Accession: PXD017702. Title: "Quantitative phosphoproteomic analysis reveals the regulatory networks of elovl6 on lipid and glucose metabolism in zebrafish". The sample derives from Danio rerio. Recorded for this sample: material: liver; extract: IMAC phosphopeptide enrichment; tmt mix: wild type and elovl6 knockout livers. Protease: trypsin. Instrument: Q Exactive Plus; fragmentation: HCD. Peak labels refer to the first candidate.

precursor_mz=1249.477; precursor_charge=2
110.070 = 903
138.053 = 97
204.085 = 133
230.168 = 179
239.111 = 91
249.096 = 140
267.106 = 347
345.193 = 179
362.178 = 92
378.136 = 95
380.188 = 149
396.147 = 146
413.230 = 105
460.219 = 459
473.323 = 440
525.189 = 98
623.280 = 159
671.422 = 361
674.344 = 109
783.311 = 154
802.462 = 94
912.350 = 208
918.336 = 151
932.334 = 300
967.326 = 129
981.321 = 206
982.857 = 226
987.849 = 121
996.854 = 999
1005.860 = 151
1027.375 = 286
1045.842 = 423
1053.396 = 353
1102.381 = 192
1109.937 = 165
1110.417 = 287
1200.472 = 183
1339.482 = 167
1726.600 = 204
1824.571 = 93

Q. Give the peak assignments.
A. 674.344 is y5 | 345.193 is b1 | 460.219 is b2 | 623.280 is b3 | 783.311 is b4 | 912.350 is b5 | 1027.375 is b6 | 1824.571 is b12 | 981.321 is b13^2 | 1045.842 is b14^2 | 1102.381 is b15^2 | 1110.417 is b7-H3PO4 | 1339.482 is b9-H3PO4 | 1726.600 is b12-H3PO4 | 932.334 is b13-H3PO4^2 | 996.854 is b14-H3PO4^2 | 1053.396 is b15-H3PO4^2 | 1109.937 is b16-H3PO4^2 | 1200.472 is precursor-H3PO4^2 | 239.111 is internal EH-CO | 249.096 is internal EH-H2O | 267.106 is internal EH | 362.178 is internal HEI-H2O | 378.136 is internal EEH-H2O | 380.188 is internal HEI | 396.147 is internal EEH | 525.189 is internal EEEH | 110.070 is imm H | 230.168 is cleaved tag

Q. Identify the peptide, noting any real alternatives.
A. [+229.1629]-DDYC[+57.0215]EDT[+79.9663]NDEEEHEILY, 0.99

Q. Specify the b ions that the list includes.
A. b1, b2, b3, b4, b5, b6, b12, b13, b14 and b15.

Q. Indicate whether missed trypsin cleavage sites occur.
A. Zero missed sites.

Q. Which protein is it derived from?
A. Solute carrier family 35 member C2 isoform X7 (slc35h1, A0AC58IIW7), residues 346 to 362.